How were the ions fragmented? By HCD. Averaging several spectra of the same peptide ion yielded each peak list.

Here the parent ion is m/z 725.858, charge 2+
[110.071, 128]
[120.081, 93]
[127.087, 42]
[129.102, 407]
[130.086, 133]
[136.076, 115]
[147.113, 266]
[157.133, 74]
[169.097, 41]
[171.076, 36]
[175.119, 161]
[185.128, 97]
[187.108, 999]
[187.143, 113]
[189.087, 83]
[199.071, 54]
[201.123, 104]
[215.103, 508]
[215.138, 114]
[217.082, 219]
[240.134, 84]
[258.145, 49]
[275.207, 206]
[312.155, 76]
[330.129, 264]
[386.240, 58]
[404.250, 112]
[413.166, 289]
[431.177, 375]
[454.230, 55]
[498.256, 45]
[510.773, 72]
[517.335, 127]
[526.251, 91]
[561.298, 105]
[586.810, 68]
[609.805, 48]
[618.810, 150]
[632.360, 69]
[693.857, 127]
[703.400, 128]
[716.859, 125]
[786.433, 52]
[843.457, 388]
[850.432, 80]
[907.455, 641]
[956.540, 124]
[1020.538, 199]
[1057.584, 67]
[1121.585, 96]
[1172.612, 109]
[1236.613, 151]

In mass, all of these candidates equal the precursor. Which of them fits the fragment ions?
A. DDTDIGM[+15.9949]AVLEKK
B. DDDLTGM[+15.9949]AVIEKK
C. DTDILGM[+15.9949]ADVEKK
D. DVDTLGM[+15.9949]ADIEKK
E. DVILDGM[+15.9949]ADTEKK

The answer is DVDTLGM[+15.9949]ADIEKK, option D.

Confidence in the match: near certain, 99%
What each peak is:
y1-H2O	129.102
y1-NH3	130.086
y1	147.113
a2	187.108
TL-CO internal	187.143
DT-CO internal	189.087
DT-H2O internal	199.071
b2	215.103
TL internal	215.138
DT internal	217.082
EK-H2O internal	240.134
EK internal	258.145
y2	275.207
b3	330.129
y3-H2O	386.240
y3	404.250
b4-H2O	413.166
b4	431.177
y8 2+	454.230
y9 2+	510.773
y4	517.335
b5-H2O	526.251
y10 2+	561.298
y11-CH4SO 2+	586.810
y11-H2O 2+	609.805
y11 2+	618.810
y5	632.360
prec-CH4SO 2+	693.857
y6	703.400
prec-H2O 2+	716.859
y7-CH4SO	786.433
y8-CH4SO	843.457
y7	850.432
y8	907.455
y9-CH4SO	956.540
y9	1020.538
y10-CH4SO	1057.584
y10	1121.585
y11-CH4SO	1172.612
y11	1236.613